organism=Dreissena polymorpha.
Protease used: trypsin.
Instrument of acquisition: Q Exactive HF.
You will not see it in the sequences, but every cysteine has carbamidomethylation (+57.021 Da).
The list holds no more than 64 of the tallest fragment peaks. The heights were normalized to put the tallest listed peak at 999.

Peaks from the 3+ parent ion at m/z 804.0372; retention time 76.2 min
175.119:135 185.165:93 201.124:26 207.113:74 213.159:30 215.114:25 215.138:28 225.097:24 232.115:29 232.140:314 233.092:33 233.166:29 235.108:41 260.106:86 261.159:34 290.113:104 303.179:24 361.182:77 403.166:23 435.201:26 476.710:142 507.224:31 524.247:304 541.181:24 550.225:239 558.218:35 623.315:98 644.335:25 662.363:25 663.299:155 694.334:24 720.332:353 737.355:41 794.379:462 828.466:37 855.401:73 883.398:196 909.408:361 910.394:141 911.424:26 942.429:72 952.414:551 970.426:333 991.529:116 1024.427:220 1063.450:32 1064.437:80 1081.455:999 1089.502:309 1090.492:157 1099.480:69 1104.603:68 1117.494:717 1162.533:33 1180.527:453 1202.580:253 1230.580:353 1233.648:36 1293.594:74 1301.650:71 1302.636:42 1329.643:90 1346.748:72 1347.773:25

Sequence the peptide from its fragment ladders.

Charge 3+ and m/z 804.0372 put the neutral mass of the precursor at 2409.090 Da.

y series, C-terminal residue first, counted from water plus a proton (19.018):
y1 175.119: +156.101 = R
y2 232.140: +57.021 = G
y3 361.182: +129.042 = E
y4 524.247: +163.065 = Y
y5 623.315: +99.068 = V
y6 737.355: +114.040 = N
y7 794.379: +57.024 = G
y8 909.408: +115.029 = D
y9 1024.427: +115.019 = D
y10 1081.455: +57.028 = G
y11 1180.527: +99.072 = V
What is left from the last y ion to MH+: 1229.57 = residues not identified by this step

With a proton (1.007) as the starting point, the b ladder from the N-terminus reads:
b ion 435.201: +434.194 = residues not identified by this step
b ion 550.225: +115.024 = D
b ion 720.332: +170.107 = perhaps A + V, or G + L/I (order unknown)
b ion 883.398: +163.066 = Y
b ion 970.426: +87.028 = S
b ion 1117.494: +147.068 = F
b ion 1230.580: +113.086 = L/I
b ion 1329.643: +99.063 = V

Combined: [434.194 Da]D[170.107 Da]YSFLVGDDGNVYEGR. These steps give only the mass of each gap. L stands for leucine or isoleucine, which have the same mass.

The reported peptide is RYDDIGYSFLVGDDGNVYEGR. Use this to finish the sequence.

RYD weighs 434.191, for the gap of 434.194.
IG weighs 170.106, for the gap of 170.107.
Total: 2409.087 Da calculated, 2409.090 Da from the precursor.

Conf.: secure, 99%
Fragment ions: y1 at 175.119 | internal-LV-CO at 185.165 | internal-SF-CO at 207.113 | internal-LV at 213.159 | y2-NH3 at 215.114 | y2 at 232.140 | internal-FL-CO at 233.166 | internal-SF at 235.108 | internal-FL at 261.159 | y3 at 361.182 | b3 at 435.201 | b8-H2O 2+ at 476.710 | y4-NH3 at 507.224 | y4 at 524.247 | b4 at 550.225 | y5 at 623.315 | b6 at 720.332 | y6 at 737.355 | y7 at 794.379 | a7 at 855.401 | b7 at 883.398 | y8 at 909.408 | a8 at 942.429 | b8-H2O at 952.414 | b8 at 970.426 | y9 at 1024.427 | y10-H2O at 1063.450 | y10-NH3 at 1064.437 | y10 at 1081.455 | a9 at 1089.502 | b9-H2O at 1099.480 | b9 at 1117.494 | y11 at 1180.527 | a10 at 1202.580 | b10 at 1230.580 | a11 at 1301.650 | b11 at 1329.643